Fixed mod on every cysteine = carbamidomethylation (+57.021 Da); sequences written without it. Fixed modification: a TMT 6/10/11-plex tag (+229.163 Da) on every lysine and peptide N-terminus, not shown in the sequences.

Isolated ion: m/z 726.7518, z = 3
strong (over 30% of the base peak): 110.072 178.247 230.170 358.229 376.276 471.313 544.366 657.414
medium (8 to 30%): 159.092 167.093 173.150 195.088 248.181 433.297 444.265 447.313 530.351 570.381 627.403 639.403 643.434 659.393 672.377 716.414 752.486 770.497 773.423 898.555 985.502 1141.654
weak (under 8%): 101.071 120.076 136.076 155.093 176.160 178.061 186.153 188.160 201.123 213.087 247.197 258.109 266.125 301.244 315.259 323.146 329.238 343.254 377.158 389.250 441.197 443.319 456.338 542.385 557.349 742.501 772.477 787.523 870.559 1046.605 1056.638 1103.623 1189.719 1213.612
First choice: QLVSLQWGHQEVPAK
How sure: 99%
Runners-up: -
Mods: only the fixed ones | Calculated monoisotopic mass: 2177.2363 Da | Explained intensity: 68% | Cleavages seen: 12 of 14 | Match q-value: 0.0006 | Measured neutral mass: 2177.234 Da | Stretches of unproven order: W7-G8, H9-Q10
Ion assignments:
101.071  immonium Q
110.072  immonium H
159.092  immonium W
167.093  int. GH-CO
195.088  int. GH
201.123  int. SL
230.170  cleaved tag
258.109  int. QE
266.125  int. HQ
323.146  int. GHQ
358.229  b1
376.276  y1
443.319  a2
447.313  y2
471.313  b2
542.385  a3
544.366  y3
570.381  b3
639.403  b4-H2O
643.434  y4
657.414  b4
742.501  a5
752.486  b5-H2O
770.497  b5
772.477  y5
870.559  a6
898.555  b6
1141.654  b8

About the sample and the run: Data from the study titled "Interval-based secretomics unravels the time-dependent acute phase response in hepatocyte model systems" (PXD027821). The origin of the sample is Homo sapiens. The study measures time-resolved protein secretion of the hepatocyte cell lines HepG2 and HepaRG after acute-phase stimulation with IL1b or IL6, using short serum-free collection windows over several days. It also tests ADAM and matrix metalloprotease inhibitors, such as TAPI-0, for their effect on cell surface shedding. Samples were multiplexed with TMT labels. Sample details: material: secretome (cell culture supernatant). Cleavage enzyme: trypsin. Spectra from Q Exactive.